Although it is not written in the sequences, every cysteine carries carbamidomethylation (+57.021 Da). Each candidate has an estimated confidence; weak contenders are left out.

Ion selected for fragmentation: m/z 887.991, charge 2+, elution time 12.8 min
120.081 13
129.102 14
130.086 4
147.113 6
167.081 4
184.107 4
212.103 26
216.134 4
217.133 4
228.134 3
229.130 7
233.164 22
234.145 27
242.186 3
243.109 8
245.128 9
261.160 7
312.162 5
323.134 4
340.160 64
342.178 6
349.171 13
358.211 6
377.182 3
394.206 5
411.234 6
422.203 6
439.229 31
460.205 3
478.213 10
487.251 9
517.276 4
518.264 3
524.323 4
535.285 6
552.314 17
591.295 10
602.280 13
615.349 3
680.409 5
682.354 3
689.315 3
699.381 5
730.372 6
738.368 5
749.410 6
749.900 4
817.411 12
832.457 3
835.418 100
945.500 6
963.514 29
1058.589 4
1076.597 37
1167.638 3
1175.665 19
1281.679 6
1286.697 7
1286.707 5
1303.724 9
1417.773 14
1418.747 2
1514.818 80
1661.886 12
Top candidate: VFPNQILKPFLEDSK, leaning, 75%; or VFPQNILKPFLEDSK, doubtful, 25%
The order of two neighbouring residues is in doubt.
Precursor neutral mass: 1773.967 Da
Peak annotations under the best match:
ion	m/z
y7	835.42
int PNQ	340.16
y9	1076.60
y8	963.51
y2	234.15
y1-H2O	129.10
int PFLED	602.28
imm F	120.08
y3	349.17
y7-H2O	817.41
y4	478.21
y5	591.30
int PFLE	487.25
b2-H2O	229.13
int PFL	358.21
y1	147.11
y8-H2O	945.50
b6	699.38
y6	738.37
y1-NH3	130.09
y9-H2O	1058.59
y2-H2O	216.13
b6-NH3	682.35
int PFLEDS	689.32
y4-H2O	460.21

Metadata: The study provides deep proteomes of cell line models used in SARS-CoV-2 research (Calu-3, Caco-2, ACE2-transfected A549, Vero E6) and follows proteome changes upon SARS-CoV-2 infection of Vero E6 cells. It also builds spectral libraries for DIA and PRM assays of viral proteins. Sample details: material: cells. Digest: trypsin. The mass spectrometer was Orbitrap Fusion Lumos.